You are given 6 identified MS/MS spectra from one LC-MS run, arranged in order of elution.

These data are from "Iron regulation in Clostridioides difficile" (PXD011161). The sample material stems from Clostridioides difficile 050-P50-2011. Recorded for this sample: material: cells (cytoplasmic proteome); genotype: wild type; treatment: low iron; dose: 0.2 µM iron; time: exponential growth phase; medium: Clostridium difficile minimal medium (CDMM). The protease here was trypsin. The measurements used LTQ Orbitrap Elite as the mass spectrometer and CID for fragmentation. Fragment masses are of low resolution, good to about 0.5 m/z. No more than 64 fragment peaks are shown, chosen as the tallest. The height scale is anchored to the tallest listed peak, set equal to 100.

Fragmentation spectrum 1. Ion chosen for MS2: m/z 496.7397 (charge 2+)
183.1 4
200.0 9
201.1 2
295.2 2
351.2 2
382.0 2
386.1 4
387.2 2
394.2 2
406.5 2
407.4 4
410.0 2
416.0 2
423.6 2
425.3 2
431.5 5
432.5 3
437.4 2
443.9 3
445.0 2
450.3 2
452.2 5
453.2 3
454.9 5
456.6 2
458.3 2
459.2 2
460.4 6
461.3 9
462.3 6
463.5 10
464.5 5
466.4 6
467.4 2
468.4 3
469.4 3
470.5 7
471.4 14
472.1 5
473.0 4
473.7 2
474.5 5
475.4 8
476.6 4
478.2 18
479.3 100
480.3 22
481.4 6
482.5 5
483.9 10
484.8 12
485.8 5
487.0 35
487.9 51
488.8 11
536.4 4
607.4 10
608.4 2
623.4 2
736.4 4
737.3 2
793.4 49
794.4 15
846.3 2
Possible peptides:
- AQGEAEM[+15.9949]IK (prob. 99%)
PTMs: oxidation on M7 | Backbone bonds with an ion: 7 of 8
Assignments:
183.1 4 b2-NH3
200.0 9 b2
201.1 2 n/a
295.2 2 n/a
351.2 2 n/a
382.0 2 n/a
386.1 4 b4
387.2 2 n/a
394.2 2 n/a
406.5 2 n/a
407.4 4 y3
410.0 2 n/a
416.0 2 n/a
423.6 2 n/a
425.3 2 n/a
431.5 5 n/a
432.5 3 n/a
437.4 2 n/a
443.9 3 n/a
445.0 2 n/a
450.3 2 n/a
452.2 5 n/a
453.2 3 n/a
454.9 5 n/a
456.6 2 n/a
458.3 2 n/a
459.2 2 n/a
460.4 6 n/a
461.3 9 y8++
462.3 6 n/a
463.5 10 n/a
464.5 5 n/a
466.4 6 n/a
467.4 2 n/a
468.4 3 n/a
469.4 3 n/a
470.5 7 n/a
471.4 14 n/a
472.1 5 n/a
473.0 4 n/a
473.7 2 n/a
474.5 5 n/a
475.4 8 n/a
476.6 4 n/a
478.2 18 n/a
479.3 100 n/a
480.3 22 n/a
481.4 6 n/a
482.5 5 n/a
483.9 10 n/a
484.8 12 n/a
485.8 5 n/a
487.0 35 n/a
487.9 51 p-H2O++
488.8 11 n/a
536.4 4 y4
607.4 10 y5
608.4 2 y5 isotope
623.4 2 n/a
736.4 4 y6
737.3 2 y6 isotope
793.4 49 y7
794.4 15 y7 isotope
846.3 2 b8

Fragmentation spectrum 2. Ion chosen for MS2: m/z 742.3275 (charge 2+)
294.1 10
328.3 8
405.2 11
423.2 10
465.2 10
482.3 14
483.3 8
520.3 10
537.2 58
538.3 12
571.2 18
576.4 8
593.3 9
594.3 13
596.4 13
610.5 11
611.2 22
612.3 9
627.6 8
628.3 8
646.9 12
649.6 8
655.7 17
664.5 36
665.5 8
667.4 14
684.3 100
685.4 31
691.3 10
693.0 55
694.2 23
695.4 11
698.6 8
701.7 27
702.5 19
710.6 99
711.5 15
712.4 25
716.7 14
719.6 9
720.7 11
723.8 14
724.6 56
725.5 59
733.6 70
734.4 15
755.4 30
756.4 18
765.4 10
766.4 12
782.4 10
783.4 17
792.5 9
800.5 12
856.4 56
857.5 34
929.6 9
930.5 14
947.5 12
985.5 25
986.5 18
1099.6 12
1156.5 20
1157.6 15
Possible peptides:
- VGGNGNETAFNEM[+15.9949]K (prob. 99%)
PTMs: oxidation on M13 | Backbone bonds with an ion: 11 of 13
Assignments:
294.1 10 y2
328.3 8 b4
405.2 11 y3-H2O
423.2 10 y3
465.2 10 n/a
482.3 14 n/a
483.3 8 n/a
520.3 10 n/a
537.2 58 y4
538.3 12 y4 isotope
571.2 18 n/a
576.4 8 n/a
593.3 9 n/a
594.3 13 n/a
596.4 13 n/a
610.5 11 n/a
611.2 22 b7-NH3
612.3 9 b7-NH3 isotope
627.6 8 y11-NH3++
628.3 8 b7
646.9 12 n/a
649.6 8 n/a
655.7 17 n/a
664.5 36 y12++
665.5 8 n/a
667.4 14 n/a
684.3 100 y5
685.4 31 y5 isotope
691.3 10 n/a
693.0 55 y13++
694.2 23 n/a
695.4 11 n/a
698.6 8 n/a
701.7 27 n/a
702.5 19 n/a
710.6 99 n/a
711.5 15 n/a
712.4 25 n/a
716.7 14 n/a
719.6 9 n/a
720.7 11 n/a
723.8 14 n/a
724.6 56 n/a
725.5 59 n/a
733.6 70 p-H2O++
734.4 15 n/a
755.4 30 y6
756.4 18 y6 isotope
765.4 10 n/a
766.4 12 n/a
782.4 10 b9-H2O
783.4 17 b9-NH3
792.5 9 n/a
800.5 12 b9
856.4 56 y7
857.5 34 y7 isotope
929.6 9 n/a
930.5 14 b10-NH3
947.5 12 b10
985.5 25 y8
986.5 18 y8 isotope
1099.6 12 y9
1156.5 20 y10
1157.6 15 y10 isotope

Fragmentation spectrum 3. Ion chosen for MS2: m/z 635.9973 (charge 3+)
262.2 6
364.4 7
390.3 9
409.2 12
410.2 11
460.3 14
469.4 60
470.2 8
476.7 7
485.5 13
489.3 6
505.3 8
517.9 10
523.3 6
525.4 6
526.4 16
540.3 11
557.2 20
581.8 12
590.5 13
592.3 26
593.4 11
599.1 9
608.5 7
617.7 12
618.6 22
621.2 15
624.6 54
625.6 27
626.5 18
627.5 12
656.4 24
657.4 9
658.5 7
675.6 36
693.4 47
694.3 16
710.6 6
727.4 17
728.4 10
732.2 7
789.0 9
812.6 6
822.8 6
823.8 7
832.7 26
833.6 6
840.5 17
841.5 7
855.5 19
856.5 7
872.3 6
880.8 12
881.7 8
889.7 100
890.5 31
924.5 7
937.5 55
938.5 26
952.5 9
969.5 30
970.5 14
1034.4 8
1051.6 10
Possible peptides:
- KNSNIVAQNPFTSDSKR (prob. 99%)
PTMs: none | Backbone bonds with an ion: 14 of 16
Assignments:
262.2 6 n/a
364.4 7 b7++
390.3 9 y3
409.2 12 n/a
410.2 11 n/a
460.3 14 y8-H2O++
469.4 60 y8++
470.2 8 n/a
476.7 7 n/a
485.5 13 b9++
489.3 6 n/a
505.3 8 y4
517.9 10 n/a
523.3 6 n/a
525.4 6 n/a
526.4 16 y9++ or y14+++
540.3 11 b5-NH3
557.2 20 b5
581.8 12 n/a
590.5 13 y10++
592.3 26 y5
593.4 11 y5 isotope
599.1 9 n/a
608.5 7 n/a
617.7 12 n/a
618.6 22 n/a
621.2 15 n/a
624.6 54 n/a
625.6 27 n/a
626.5 18 n/a
627.5 12 n/a
656.4 24 b6
657.4 9 b6 isotope
658.5 7 n/a
675.6 36 y12++
693.4 47 y6
694.3 16 y6 isotope
710.6 6 n/a
727.4 17 b7
728.4 10 b7 isotope
732.2 7 y13++
789.0 9 y14++
812.6 6 n/a
822.8 6 n/a
823.8 7 n/a
832.7 26 y15++
833.6 6 n/a
840.5 17 y7
841.5 7 y7 isotope
855.5 19 b8
856.5 7 b8 isotope
872.3 6 n/a
880.8 12 n/a
881.7 8 n/a
889.7 100 y16++
890.5 31 n/a
924.5 7 n/a
937.5 55 y8
938.5 26 y8 isotope
952.5 9 n/a
969.5 30 b9
970.5 14 b9 isotope
1034.4 8 n/a
1051.6 10 y9

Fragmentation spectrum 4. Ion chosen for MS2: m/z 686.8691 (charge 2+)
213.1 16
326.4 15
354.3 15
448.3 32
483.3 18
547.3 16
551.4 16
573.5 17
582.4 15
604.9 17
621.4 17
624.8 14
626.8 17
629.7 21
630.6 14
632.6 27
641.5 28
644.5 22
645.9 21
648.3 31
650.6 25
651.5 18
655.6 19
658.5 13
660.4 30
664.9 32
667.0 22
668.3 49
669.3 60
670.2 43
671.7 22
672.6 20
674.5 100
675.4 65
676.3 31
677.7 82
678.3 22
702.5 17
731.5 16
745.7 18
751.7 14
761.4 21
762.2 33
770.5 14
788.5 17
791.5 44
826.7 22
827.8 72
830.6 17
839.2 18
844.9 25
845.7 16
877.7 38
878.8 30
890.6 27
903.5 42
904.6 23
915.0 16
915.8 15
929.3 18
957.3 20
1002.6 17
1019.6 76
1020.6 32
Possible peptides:
- IGAEVDSGDILVGK (prob. 90%)
PTMs: none | Backbone bonds with an ion: 5 of 13
Assignments:
213.1 16 n/a
326.4 15 n/a
354.3 15 n/a
448.3 32 n/a
483.3 18 n/a
547.3 16 n/a
551.4 16 n/a
573.5 17 n/a
582.4 15 n/a
604.9 17 n/a
621.4 17 n/a
624.8 14 n/a
626.8 17 n/a
629.7 21 n/a
630.6 14 n/a
632.6 27 n/a
641.5 28 n/a
644.5 22 y6
645.9 21 n/a
648.3 31 n/a
650.6 25 n/a
651.5 18 n/a
655.6 19 n/a
658.5 13 n/a
660.4 30 n/a
664.9 32 n/a
667.0 22 n/a
668.3 49 n/a
669.3 60 n/a
670.2 43 n/a
671.7 22 n/a
672.6 20 n/a
674.5 100 n/a
675.4 65 n/a
676.3 31 n/a
677.7 82 p-H2O++
678.3 22 n/a
702.5 17 n/a
731.5 16 n/a
745.7 18 n/a
751.7 14 n/a
761.4 21 n/a
762.2 33 n/a
770.5 14 n/a
788.5 17 y8
791.5 44 n/a
826.7 22 n/a
827.8 72 n/a
830.6 17 n/a
839.2 18 n/a
844.9 25 n/a
845.7 16 n/a
877.7 38 n/a
878.8 30 n/a
890.6 27 n/a
903.5 42 y9
904.6 23 y9 isotope
915.0 16 n/a
915.8 15 n/a
929.3 18 n/a
957.3 20 b10
1002.6 17 y10
1019.6 76 n/a
1020.6 32 n/a

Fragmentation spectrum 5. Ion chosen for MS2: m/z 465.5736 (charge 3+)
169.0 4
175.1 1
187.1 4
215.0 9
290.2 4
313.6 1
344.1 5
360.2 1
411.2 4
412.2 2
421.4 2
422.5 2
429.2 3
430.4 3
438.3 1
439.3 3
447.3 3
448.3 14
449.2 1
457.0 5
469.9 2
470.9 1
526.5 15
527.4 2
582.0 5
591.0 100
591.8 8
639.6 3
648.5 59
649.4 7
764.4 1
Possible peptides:
- VDEIPFDFTRR (prob. 99%)
PTMs: none | Backbone bonds with an ion: 5 of 10
Assignments:
169.0 4 n/a
175.1 1 n/a
187.1 4 a2
215.0 9 b2
290.2 4 y4++
313.6 1 n/a
344.1 5 b3
360.2 1 n/a
411.2 4 n/a
412.2 2 n/a
421.4 2 n/a
422.5 2 n/a
429.2 3 a4
430.4 3 n/a
438.3 1 n/a
439.3 3 b4-H2O
447.3 3 n/a
448.3 14 n/a
449.2 1 n/a
457.0 5 b4
469.9 2 n/a
470.9 1 n/a
526.5 15 y8++
527.4 2 n/a
582.0 5 n/a
591.0 100 y9++
591.8 8 n/a
639.6 3 n/a
648.5 59 y10++
649.4 7 n/a
764.4 1 n/a

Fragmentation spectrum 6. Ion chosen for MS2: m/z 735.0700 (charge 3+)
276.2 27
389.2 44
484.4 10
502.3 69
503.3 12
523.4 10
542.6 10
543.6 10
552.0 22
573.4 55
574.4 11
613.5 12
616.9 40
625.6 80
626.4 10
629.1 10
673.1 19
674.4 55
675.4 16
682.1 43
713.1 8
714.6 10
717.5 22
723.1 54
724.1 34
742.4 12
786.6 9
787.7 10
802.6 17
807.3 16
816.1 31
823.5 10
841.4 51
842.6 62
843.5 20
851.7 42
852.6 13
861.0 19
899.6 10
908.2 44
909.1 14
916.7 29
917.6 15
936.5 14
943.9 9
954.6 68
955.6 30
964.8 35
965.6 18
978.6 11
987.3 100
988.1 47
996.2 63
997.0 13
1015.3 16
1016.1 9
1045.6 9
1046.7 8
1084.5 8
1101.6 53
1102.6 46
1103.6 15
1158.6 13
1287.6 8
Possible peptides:
- VISALEEVIFGENQTALLTR (prob. 99%)
PTMs: none | Backbone bonds with an ion: 15 of 19
Assignments:
276.2 27 y2
389.2 44 y3
484.4 10 b5 or y4-H2O
502.3 69 y4
503.3 12 y4 isotope
523.4 10 y9++
542.6 10 n/a
543.6 10 n/a
552.0 22 y10++
573.4 55 y5
574.4 11 y5 isotope
613.5 12 b6
616.9 40 n/a
625.6 80 y11++
626.4 10 n/a
629.1 10 n/a
673.1 19 y12-H2O++
674.4 55 y6
675.4 16 y6 isotope
682.1 43 y12++
713.1 8 n/a
714.6 10 n/a
717.5 22 n/a
723.1 54 n/a
724.1 34 n/a
742.4 12 b7
786.6 9 n/a
787.7 10 n/a
802.6 17 y7
807.3 16 n/a
816.1 31 b15++
823.5 10 b8-H2O
841.4 51 b8
842.6 62 b16-H2O++
843.5 20 n/a
851.7 42 b16++
852.6 13 n/a
861.0 19 n/a
899.6 10 n/a
908.2 44 b17++
909.1 14 n/a
916.7 29 n/a
917.6 15 n/a
936.5 14 b9-H2O
943.9 9 n/a
954.6 68 b9
955.6 30 b9 isotope
964.8 35 b18++
965.6 18 n/a
978.6 11 n/a
987.3 100 n/a
988.1 47 n/a
996.2 63 y18++
997.0 13 n/a
1015.3 16 b19++
1016.1 9 n/a
1045.6 9 y9
1046.7 8 n/a
1084.5 8 y10-H2O
1101.6 53 b10
1102.6 46 n/a
1103.6 15 n/a
1158.6 13 b11
1287.6 8 b12